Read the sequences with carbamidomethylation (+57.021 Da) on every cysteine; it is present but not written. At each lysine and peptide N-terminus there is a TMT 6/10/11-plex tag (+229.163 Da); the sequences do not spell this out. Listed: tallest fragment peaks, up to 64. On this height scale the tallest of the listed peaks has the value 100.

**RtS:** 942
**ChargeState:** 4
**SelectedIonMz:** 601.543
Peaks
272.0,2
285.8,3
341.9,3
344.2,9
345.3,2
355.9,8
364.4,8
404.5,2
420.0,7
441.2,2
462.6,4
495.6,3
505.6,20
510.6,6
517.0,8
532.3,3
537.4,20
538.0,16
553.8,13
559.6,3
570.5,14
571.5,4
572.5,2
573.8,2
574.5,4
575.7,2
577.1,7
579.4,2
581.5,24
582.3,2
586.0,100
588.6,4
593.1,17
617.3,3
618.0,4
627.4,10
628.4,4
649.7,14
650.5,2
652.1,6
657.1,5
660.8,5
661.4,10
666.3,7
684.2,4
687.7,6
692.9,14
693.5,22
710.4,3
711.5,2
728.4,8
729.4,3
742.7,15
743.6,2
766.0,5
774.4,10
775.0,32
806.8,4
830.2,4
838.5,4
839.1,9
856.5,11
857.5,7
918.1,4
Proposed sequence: NPEGTQYSSHPQM[+15.9949]AAMRPR (prob. 60%); alternatively NPEGTQYSSHPQMAAM[+15.9949]RPR (prob. 40%)
Source protein: Thymocyte selection-associated high mobility group box protein TOX (TOX, O94900)
Residues: 143-161
Peak labels (first sequence):
344.2	b1
537.4	y9++
570.5	b3
571.5	b3 isotope
593.1	y15+++
627.4	b4
628.4	b4 isotope
649.7	y11++
692.9	y12++
710.4	b5-H2O
728.4	b5
729.4	b5 isotope
774.4	y13++
856.5	b6
857.5	b6 isotope

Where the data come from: The sample derives from Homo sapiens. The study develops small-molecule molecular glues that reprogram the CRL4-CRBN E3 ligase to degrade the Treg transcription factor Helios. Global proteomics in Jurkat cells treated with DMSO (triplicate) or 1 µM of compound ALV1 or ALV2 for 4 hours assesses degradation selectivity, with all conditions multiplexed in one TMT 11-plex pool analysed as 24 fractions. Sample conditions: run type: fraction series; strain: Jurkat; material: cells; health: T-cell acute lymphoblastic leukemia cell line; time: 4 hours; tmt channels: vehicle (DMSO) x3, ALV1 1 µM, ALV2 1 µM; fraction: 22. Cleavage enzyme: trypsin. Fragmentation by CID; spectra measured on Orbitrap Fusion Lumos. Fragments were measured at unit resolution, so match them within 0.5 m/z.